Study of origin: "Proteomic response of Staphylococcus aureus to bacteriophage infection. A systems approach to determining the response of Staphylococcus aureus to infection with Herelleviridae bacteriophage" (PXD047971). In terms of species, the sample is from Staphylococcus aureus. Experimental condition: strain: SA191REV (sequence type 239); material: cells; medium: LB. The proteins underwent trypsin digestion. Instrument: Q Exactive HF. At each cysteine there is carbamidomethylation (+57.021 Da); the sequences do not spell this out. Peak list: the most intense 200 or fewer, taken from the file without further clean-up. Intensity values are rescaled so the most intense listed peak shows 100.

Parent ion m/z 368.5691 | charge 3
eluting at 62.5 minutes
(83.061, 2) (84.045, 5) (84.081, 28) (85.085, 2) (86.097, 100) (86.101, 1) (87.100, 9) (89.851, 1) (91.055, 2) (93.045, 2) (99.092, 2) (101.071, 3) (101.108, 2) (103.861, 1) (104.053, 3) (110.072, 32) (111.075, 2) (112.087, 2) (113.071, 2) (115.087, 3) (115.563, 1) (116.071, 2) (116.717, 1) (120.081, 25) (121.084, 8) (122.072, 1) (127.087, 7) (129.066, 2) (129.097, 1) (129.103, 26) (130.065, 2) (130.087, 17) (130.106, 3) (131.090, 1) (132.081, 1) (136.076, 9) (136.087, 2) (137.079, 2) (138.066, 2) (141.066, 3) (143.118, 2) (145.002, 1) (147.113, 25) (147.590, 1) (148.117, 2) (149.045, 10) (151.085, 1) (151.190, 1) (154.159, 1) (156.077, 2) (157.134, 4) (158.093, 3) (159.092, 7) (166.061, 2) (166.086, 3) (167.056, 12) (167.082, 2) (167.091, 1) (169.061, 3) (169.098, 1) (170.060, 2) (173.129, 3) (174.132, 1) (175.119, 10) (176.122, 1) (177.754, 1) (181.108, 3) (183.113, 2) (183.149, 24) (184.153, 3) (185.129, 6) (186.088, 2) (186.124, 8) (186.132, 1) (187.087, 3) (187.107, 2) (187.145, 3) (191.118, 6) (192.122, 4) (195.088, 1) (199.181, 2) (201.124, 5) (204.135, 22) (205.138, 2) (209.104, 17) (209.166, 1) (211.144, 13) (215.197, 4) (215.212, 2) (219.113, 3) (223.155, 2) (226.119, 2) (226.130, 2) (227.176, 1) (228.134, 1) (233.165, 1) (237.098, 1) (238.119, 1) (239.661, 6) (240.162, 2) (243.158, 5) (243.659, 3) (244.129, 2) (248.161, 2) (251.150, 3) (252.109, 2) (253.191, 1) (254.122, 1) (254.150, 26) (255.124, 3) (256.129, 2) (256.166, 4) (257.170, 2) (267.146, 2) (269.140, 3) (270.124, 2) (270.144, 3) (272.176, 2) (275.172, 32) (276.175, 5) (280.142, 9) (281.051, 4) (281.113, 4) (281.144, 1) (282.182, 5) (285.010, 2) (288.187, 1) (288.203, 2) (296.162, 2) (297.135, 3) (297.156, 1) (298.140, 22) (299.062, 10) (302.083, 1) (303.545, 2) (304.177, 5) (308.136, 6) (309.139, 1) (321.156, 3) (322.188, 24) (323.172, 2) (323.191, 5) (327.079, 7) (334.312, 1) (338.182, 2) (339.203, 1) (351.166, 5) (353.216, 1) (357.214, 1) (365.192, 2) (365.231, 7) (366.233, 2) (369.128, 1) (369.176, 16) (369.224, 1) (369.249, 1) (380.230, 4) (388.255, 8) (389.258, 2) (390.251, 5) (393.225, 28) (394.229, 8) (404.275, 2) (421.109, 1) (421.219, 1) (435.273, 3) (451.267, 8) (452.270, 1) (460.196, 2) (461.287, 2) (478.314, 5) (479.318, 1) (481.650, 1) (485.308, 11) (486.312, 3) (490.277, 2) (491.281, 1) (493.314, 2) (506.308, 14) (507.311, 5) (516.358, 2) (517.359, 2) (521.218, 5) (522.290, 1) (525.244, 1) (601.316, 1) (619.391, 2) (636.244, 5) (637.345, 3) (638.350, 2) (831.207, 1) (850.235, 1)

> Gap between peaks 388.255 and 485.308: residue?
The match is proline (P): gap 97.053, residue mass 97.053.

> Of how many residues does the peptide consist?
11 residues long.

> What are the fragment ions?
* 147.113 = y1 +K
* 204.135 = y2 +G
* 275.172 = y3 +A
* 388.255 = y4 +I
* 485.308 = y5 +P
* 243.158 = y5++
* 185.129 = b2 +IA
* 322.188 = b3 +H
* 393.225 = b4 +A
* 506.308 = b5 +I
* 619.391 = b6 +L
* 129.103 = y1-H2O
* 130.087 = y1-NH3
* 186.124 = y2-H2O
* 187.107 = y2-NH3
* 304.177 = b3-H2O
* 157.134 = a2
* 365.231 = a4
* 478.314 = a5
* 101.071 = int AG-CO
* 129.066 = int AG
* 181.108 = int AH-CO
* 183.149 = int LP-CO
* 199.181 = int IL-CO
* 209.104 = int AH
* 211.144 = int LP
* 227.176 = int IL
* 280.142 = int AHA
* 282.182 = int PIA
* 339.203 = int PIAG
* 435.273 = int HAIL
* 84.081 = Imm-K-NH3
* 86.097 = Imm-L/I
* 101.108 = Imm-K
* 110.072 = Imm-H
* 85.085 = Imm-K-NH3 isotope
* 87.100 = Imm-L/I isotope
* 111.075 = Imm-H isotope
* 130.106 = y1-H2O isotope
* 131.090 = y1-NH3 isotope
* 148.117 = y1 isotope
* 184.153 = int LP-CO isotope
* 186.132 = b2 isotope
* 205.138 = y2 isotope
* 243.659 = y5++ isotope
* 276.175 = y3 isotope
* 281.144 = int AHA isotope
* 323.191 = b3 isotope
* 366.233 = a4 isotope
* 389.258 = y4 isotope
* 394.229 = b4 isotope
* 479.318 = a5 isotope
* 486.312 = y5 isotope
* 507.311 = b5 isotope

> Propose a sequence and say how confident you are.
IAHAILPIAGK
Probability correct: 99%
Competing matches: nothing close